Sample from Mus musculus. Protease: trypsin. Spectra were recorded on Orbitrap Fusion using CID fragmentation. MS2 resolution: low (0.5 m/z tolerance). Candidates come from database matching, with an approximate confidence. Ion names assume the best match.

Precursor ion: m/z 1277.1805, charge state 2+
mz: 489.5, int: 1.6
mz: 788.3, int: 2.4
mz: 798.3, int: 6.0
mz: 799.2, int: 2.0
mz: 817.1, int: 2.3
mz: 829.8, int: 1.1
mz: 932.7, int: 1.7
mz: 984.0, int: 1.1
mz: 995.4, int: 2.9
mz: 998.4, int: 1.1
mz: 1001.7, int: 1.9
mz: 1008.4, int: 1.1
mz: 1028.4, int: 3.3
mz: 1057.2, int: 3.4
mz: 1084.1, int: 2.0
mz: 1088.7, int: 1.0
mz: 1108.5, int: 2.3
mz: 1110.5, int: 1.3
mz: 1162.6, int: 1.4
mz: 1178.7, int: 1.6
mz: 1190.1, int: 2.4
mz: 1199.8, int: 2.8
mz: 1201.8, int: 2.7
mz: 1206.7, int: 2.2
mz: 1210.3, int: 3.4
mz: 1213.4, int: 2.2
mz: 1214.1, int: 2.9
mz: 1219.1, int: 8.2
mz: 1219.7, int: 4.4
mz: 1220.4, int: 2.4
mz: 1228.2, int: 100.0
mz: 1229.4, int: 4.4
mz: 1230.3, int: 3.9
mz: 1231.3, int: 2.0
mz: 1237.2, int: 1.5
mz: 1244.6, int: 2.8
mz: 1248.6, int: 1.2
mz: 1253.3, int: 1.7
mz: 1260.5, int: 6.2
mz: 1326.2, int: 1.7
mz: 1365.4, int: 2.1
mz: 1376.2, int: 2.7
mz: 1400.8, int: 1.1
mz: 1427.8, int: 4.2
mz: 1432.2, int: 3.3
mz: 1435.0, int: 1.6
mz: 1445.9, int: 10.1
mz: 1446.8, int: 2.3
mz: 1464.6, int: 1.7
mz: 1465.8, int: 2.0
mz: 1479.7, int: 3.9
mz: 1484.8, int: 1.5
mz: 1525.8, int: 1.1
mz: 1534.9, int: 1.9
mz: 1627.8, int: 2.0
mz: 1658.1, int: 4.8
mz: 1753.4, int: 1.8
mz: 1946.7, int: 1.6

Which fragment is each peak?
y8 = 1088.7 | y9 = 1445.9 | y11 = 1658.1 | b10 = 1108.5 | y9-H2O = 1427.8 | y18-H3PO4^2 = 1057.2 | b8-H3PO4 = 798.3 | p-H3PO4^2 = 1228.2 | b8-H3PO4 13C = 799.2 | y9 13C = 1446.8

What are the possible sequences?
[TMT6plex]-LGTGGGGS[Phospho]PDK[TMT6plex]SPSAQELK[TMT6plex] (95%)